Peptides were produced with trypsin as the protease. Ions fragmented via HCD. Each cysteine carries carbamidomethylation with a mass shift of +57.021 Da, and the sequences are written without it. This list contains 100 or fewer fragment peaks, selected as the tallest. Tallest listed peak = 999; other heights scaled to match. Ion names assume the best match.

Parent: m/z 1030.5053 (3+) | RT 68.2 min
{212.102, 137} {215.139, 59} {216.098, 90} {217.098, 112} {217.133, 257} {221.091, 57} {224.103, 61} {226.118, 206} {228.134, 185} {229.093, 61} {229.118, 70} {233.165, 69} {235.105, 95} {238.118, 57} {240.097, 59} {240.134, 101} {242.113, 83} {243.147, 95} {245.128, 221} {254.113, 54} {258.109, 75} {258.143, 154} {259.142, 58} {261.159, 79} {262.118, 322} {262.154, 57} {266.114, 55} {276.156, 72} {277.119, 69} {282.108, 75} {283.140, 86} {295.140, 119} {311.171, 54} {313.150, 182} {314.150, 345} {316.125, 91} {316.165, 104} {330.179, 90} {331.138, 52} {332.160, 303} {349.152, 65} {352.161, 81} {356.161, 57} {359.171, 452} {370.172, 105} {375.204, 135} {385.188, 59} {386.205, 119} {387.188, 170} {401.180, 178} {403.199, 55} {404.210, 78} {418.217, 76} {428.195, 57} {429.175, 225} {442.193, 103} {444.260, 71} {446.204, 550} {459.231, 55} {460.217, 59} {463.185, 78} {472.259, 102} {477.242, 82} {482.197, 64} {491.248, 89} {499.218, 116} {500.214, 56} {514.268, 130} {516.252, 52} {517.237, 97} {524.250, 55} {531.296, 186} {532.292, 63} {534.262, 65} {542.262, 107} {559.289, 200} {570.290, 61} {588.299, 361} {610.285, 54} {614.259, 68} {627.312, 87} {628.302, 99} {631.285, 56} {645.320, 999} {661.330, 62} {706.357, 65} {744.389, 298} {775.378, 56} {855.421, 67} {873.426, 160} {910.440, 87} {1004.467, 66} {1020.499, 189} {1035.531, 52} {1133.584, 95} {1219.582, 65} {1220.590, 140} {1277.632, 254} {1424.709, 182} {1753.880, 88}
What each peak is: y6 at 645.32; b4 at 446.20; int PFN at 359.17; y5 at 588.30; b3-H2O at 314.15; int FN at 262.12; b3 at 332.16; y7 at 744.39; int PF-CO at 217.13; y12 at 1277.63; b4-NH3 at 429.18; int PF at 245.13; b5 at 559.29; y9 at 1020.50; a5 at 531.30; int NI at 228.13; int PSQ at 313.15; y13 at 1424.71; y3-NH3 at 387.19; y8 at 873.43; y2-H2O at 258.14; int NP at 212.10; int FNI at 375.20; int PSQ-H2O at 295.14; y3-H2O at 386.21; b5-NH3 at 542.26; int GPSQ at 370.17; int PAF at 316.17; int PSQE at 442.19; int PFNI at 472.26; y6-NH3 at 628.30; int PAFSN at 517.24; y10 at 1133.58; int NK at 243.15; int SNN at 316.13; int SNK at 330.18; int SQ at 216.10; y4 at 491.25; y16 at 1753.88; y6-H2O at 627.31; int NPA at 283.14; int GPS at 242.11; int IF at 261.16; y3 at 404.21; int QE at 258.11; y2 at 276.16; int EV at 229.12; int IF-CO at 233.17; int FE at 277.12; y8-H2O at 855.42; int FSN at 349.15; b6 at 706.36; int GPS-H2O at 224.10; int NN at 229.09; y5-H2O at 570.29; int QE-H2O at 240.10; b4-H2O at 428.20; b7-H2O at 775.38; int PAFS at 403.20; int FSN-H2O at 331.14
Best hit: SPFNIFSNNPAFSNKFGSLFEVGPSQEK, 99%
Molecular formula: C142H205N35O43
Monoisotopic mass: 3088.4931 Da